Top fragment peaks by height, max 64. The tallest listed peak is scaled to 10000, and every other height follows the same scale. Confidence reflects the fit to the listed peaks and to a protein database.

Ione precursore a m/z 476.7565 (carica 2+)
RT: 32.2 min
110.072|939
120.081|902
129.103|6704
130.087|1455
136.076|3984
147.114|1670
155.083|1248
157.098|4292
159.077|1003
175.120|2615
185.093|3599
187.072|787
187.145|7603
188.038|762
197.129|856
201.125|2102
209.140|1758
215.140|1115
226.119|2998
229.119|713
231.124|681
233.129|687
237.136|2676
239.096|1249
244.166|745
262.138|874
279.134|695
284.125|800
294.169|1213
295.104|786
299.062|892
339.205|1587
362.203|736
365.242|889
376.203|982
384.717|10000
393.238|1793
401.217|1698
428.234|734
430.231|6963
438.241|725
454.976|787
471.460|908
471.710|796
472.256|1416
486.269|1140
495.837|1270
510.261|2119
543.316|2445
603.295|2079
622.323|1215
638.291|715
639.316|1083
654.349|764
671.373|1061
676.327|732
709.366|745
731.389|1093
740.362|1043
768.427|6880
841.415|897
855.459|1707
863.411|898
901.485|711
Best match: PSPQLPADK [99%]
Modified residues: none
Chemical formula: C42H69N11O14
Precursor mass error: -4.3 ppm
Intensity explained: 46%
Backbone bonds with an ion: 7 of 8
Ion assignments: {"147.114": "y1", "262.138": "y2", "430.231": "y4", "543.316": "y5", "671.373": "y6", "768.427": "y7", "384.717": "y7++", "855.459": "y8", "428.234": "y8++", "185.093": "b2", "129.103": "y1-H2O", "130.087": "y1-NH3", "654.349": "y6-NH3", "376.203": "y7-NH3++", "157.098": "a2", "284.125": "internal PAD", "339.205": "internal PQL", "622.323": "internal PQLPAD"}

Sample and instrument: Species of origin: Homo sapiens. MS2 fragmentation method: HCD.